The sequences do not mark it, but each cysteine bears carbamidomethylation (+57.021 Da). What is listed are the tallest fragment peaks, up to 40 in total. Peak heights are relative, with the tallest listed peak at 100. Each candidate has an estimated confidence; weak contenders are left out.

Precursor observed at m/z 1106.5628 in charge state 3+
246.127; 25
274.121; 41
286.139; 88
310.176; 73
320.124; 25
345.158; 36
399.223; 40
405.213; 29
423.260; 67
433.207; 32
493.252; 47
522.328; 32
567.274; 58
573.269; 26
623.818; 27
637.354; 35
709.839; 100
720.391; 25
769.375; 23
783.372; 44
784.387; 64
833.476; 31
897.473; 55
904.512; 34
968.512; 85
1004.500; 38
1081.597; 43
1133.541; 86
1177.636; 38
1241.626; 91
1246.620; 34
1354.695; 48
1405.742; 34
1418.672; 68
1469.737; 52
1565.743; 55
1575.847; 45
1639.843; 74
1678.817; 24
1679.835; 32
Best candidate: LGANHPM[Oxidation]GPLELGDFIGLDICLAIM[Oxidation]DVLYK (high, 99%)
Modifications: oxidation on M7 and oxidation on M25 | Calculated mass: 3316.6546 Da | Bonds covered: 17 of 29 | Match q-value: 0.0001 | Neutral mass: 3316.667 Da | Residues the ladder does not order: L1-H5, P6-L10, G13-D14, G17-L18, D19-I20, Y29-K30
Peak labels: y2 = 310.18, y3 = 423.26, y4 = 522.33, y5 = 637.35, y6 = 784.39, y7 = 897.47, y8 = 968.51, y9 = 1081.60, y10 = 1241.63, y12 = 1469.74, y14 = 1639.84, b5 = 493.25, b10 = 1004.50, b11 = 1133.54, b11^2+ = 567.27, b12 = 1246.62, b12^2+ = 623.82, b14 = 1418.67, b14^2+ = 709.84, b15 = 1565.74, b15^2+ = 783.37, b16 = 1678.82, y6-64 = 720.39, y7-64 = 833.48, y8-64 = 904.51, y12-64 = 1405.74, y14-64 = 1575.85, internal IC-28 = 246.13, internal IC = 274.12, internal LGD = 286.14, internal GDF = 320.12, internal CLA = 345.16, internal IGLD = 399.22, internal LGDF = 433.21

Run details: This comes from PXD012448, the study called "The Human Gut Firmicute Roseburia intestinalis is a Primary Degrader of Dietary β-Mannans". Organism: Roseburia intestinalis L1-82. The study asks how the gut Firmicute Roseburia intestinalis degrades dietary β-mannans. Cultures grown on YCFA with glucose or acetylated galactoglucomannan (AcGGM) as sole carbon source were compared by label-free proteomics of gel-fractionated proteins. The sample: strain: L1-82; genome: PRJNA30005; medium: YCFA with 0.5% glucose; time: mid-exponential phase. enzyme=trypsin. The instrument was Q Exactive, and the fragmentation method was HCD.